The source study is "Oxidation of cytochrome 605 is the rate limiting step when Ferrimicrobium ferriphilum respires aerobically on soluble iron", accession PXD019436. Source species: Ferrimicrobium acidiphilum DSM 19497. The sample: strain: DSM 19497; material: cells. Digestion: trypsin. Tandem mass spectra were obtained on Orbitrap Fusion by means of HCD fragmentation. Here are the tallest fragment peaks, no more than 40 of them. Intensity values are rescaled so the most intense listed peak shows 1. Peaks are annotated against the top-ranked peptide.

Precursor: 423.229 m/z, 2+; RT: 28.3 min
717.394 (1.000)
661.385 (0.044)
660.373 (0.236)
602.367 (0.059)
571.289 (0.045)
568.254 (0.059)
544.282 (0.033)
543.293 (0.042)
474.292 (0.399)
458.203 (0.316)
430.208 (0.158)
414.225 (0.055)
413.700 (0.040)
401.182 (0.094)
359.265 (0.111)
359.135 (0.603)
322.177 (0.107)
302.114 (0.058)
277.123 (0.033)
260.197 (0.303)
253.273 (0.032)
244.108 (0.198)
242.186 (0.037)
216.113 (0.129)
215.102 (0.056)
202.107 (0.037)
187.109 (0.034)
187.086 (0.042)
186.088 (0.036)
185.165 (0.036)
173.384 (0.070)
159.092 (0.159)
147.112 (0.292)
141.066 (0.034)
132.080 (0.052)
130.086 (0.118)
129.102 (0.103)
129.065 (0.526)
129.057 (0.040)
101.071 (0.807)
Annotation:
101.071 a2
129.065 b2
129.102 y1-H2O
130.086 y1-NH3
147.112 y1
159.092 immonium W
186.088 b3
187.109 int N(+0.98)V-CO
215.102 int N(+0.98)V
216.113 int GW-CO
242.186 y2-H2O
244.108 int GW
260.197 y2
302.114 int WN(+0.98)
322.177 y5-NH3++
359.135 int GWN(+0.98)
359.265 y3
401.182 int WN(+0.98)V
414.225 precursor-H2O++
458.203 int GWN(+0.98)V
474.292 y4
568.254 b6-H2O
660.373 y5
717.394 y6
Peptide candidates: {"GAGWN(+0.98)VIK": 0.99}
Modified residues: deamidation on N5
Backbone bonds with an ion: 6 of 7
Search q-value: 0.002
Taxon: Ferrimicrobium acidiphilum
Precursor neutral mass: 844.443 Da
Residues the ladder does not order: G1-A2